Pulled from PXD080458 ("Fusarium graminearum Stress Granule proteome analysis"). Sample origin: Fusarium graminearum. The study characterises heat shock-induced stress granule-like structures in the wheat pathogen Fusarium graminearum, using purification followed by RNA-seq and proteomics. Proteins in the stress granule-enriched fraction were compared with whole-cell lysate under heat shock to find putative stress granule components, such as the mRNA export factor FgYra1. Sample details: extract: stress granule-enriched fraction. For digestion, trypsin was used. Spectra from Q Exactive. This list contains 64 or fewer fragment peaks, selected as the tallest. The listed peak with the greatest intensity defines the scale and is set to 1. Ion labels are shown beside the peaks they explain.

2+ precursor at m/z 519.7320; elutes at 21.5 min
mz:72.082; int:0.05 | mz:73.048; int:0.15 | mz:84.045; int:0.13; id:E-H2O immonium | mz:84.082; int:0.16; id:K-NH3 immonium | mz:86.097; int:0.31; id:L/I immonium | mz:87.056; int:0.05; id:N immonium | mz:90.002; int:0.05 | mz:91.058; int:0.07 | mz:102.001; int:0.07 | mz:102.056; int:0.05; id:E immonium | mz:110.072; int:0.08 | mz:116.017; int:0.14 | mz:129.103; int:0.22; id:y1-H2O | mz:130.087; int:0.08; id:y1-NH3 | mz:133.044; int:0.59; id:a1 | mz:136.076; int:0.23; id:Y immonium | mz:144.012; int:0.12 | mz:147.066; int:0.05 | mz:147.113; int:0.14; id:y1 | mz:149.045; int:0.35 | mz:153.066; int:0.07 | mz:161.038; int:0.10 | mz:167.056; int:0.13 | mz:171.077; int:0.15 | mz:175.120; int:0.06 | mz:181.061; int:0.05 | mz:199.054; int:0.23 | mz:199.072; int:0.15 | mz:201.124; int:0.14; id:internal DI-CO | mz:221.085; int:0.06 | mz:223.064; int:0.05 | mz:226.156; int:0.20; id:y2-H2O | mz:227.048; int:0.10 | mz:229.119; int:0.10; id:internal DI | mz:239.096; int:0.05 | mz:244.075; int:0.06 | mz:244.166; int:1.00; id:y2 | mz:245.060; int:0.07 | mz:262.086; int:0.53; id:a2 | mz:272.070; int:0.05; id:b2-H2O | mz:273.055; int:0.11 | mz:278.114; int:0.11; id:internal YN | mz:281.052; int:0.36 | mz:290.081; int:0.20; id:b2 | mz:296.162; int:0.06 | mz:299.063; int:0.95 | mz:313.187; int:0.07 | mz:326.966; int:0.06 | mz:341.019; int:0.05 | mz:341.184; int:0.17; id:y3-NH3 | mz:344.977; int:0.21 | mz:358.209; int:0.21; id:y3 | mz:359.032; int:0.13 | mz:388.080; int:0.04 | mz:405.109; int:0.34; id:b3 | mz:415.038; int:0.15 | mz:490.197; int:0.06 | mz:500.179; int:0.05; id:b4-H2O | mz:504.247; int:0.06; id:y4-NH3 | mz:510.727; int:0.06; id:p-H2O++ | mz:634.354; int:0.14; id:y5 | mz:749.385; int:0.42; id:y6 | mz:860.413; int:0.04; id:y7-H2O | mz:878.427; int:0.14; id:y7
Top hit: C(+57.02)EDIYNPK
Posterior probability: 99%
Other candidates: nothing close
Mods: carbamidomethylation on C1 | Intensity explained: 56% | Bond coverage: 6 of 7 | Source protein: Casein kinase II subunit beta (FUG_LOCUS580561, A0A4E9ENM7) | Residues: 144-151 | Species: Gibberella zeae